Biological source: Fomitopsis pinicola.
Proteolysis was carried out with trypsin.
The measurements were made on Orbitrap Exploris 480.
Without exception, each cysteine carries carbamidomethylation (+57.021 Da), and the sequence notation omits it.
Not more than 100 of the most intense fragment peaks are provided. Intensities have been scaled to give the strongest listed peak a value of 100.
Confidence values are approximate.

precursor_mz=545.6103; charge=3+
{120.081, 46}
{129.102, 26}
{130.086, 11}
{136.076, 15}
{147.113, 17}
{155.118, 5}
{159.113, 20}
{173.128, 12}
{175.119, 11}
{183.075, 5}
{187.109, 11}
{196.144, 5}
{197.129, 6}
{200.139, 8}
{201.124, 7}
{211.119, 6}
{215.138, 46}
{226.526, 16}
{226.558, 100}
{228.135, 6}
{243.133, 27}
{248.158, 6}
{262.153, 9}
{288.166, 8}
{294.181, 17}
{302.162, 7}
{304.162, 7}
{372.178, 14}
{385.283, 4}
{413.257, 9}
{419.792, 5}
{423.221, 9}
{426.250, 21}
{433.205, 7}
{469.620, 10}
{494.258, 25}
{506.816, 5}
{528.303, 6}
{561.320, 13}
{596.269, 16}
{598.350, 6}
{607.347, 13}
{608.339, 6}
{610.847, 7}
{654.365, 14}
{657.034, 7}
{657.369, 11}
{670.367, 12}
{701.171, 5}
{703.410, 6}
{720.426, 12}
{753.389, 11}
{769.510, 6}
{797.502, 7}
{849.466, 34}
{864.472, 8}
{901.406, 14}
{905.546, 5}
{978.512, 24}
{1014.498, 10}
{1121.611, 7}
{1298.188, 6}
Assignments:
- 120.081: imm F
- 136.076: imm Y
- 175.119: y1
- 304.162: y2
- 433.205: y3
- 596.269: y4
- 901.406: y7
- 1014.498: y8
Top candidate: QLEIHLGTFYEER
ID confidence: firm, 99%
Could also be: none close
Modified residues: none
Formula: C74H111N19O23
Theoretical neutral mass: 1633.8100 Da
Precursor mass error: -0.6 ppm
Bond coverage: 6 of 12
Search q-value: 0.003
Probably mixed in: LEELIAFEK/2 at m/z 546.30, with y1 147.113, b2 243.133, b3 372.178, y3 423.221, y4 494.258, y5 607.347, y6 720.426, y8 978.512